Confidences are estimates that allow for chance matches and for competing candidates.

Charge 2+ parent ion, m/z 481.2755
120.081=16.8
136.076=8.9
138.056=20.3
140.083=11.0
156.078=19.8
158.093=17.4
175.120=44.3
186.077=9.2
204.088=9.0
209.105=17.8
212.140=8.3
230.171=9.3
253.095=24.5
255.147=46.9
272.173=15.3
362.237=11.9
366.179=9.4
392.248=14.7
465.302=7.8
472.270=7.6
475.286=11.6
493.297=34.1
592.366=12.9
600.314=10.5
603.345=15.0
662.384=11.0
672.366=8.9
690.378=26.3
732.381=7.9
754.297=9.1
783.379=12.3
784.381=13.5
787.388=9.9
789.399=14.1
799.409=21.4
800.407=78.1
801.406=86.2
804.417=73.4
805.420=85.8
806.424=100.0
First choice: (tmtpro)-GPSGSPR
ID confidence: 95%
Chemical formula: C34[13C]7H69N11[15N]2O13 | Precursor mass error: +5.3 ppm | Share of listed intensity explained: 22% | Species: Mus musculus | Measured neutral mass: 960.536 Da
Fragment matches:
120.081=16.8 = n/a
136.076=8.9 = n/a
138.056=20.3 = n/a
140.083=11.0 = n/a
156.078=19.8 = n/a
158.093=17.4 = y1-NH3
175.120=44.3 = y1
186.077=9.2 = n/a
204.088=9.0 = n/a
209.105=17.8 = n/a
212.140=8.3 = n/a
230.171=9.3 = n/a
253.095=24.5 = n/a
255.147=46.9 = y2-NH3
272.173=15.3 = y2
362.237=11.9 = b1
366.179=9.4 = n/a
392.248=14.7 = n/a
465.302=7.8 = n/a
472.270=7.6 = precursor-H2O(2+)
475.286=11.6 = n/a
493.297=34.1 = n/a
592.366=12.9 = n/a
600.314=10.5 = y6
603.345=15.0 = b4
662.384=11.0 = a5
672.366=8.9 = b5-H2O
690.378=26.3 = b5
732.381=7.9 = n/a
754.297=9.1 = n/a
783.379=12.3 = n/a
784.381=13.5 = n/a
787.388=9.9 = n/a
789.399=14.1 = n/a
799.409=21.4 = n/a
800.407=78.1 = n/a
801.406=86.2 = n/a
804.417=73.4 = n/a
805.420=85.8 = n/a
806.424=100.0 = n/a

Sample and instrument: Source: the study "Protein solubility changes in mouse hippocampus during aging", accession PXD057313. Organism: Mus musculus. Proteolysis was carried out with trypsin. The measurements used Orbitrap Exploris 480 as the mass spectrometer and HCD for fragmentation.